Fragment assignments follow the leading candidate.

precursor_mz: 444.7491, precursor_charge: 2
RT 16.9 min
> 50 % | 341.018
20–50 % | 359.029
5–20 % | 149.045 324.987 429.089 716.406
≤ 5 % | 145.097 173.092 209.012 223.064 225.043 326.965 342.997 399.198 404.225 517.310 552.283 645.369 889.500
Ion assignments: 404.225 (y3), 517.310 (y4), 645.369 (y5), 716.406 (y6), 173.092 (b2), 145.097 (a2)
Leading candidate: TAAQITQR (prob. 65%); or ATAQLQRT (prob. 20%)
More than one sequence is compatible with the scan.

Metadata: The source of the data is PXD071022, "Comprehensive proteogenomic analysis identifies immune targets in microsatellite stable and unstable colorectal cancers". Organism: Homo sapiens. Recorded for this sample: material: primary tumor tissue (colon); clinical group: colorectal adenocarcinoma; extract: HLA class I peptides (W6/32 immunoprecipitation). The peptides under study were measured in the absence of a protease digestion step. Spectra were acquired on Orbitrap Ascend.